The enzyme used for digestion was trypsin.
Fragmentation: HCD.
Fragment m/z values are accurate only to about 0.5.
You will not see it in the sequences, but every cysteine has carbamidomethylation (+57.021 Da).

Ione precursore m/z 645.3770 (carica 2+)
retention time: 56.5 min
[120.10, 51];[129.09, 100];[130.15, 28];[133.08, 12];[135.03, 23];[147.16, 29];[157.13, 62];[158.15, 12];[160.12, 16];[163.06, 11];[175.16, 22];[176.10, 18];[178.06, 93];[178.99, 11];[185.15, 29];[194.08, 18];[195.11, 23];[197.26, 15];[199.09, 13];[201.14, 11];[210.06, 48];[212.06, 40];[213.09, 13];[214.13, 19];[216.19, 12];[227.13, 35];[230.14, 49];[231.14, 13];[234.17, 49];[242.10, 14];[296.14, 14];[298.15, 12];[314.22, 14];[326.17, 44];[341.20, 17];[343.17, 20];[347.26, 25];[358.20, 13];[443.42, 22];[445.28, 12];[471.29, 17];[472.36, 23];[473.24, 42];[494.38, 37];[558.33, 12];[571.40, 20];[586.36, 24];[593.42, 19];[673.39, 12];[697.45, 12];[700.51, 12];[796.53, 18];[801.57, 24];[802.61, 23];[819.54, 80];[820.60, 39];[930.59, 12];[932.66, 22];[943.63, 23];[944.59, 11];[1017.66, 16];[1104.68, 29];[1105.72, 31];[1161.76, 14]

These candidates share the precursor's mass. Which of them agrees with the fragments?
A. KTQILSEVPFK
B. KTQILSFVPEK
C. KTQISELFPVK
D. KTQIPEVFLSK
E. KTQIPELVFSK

Candidate D.

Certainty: 99%
Fragment annotation:
120.10: immonium F
129.09: y1-18
147.16: y1
216.19: y2-18
230.14: b2
234.17: y2
341.20: b3-17
347.26: y3
358.20: b3
443.42: a4
471.29: b4
494.38: y4
593.42: y5
697.45: b6
796.53: b7
819.54: y7
820.60: y7 isotope
932.66: y8
943.63: b8
944.59: b8 isotope
1161.76: y10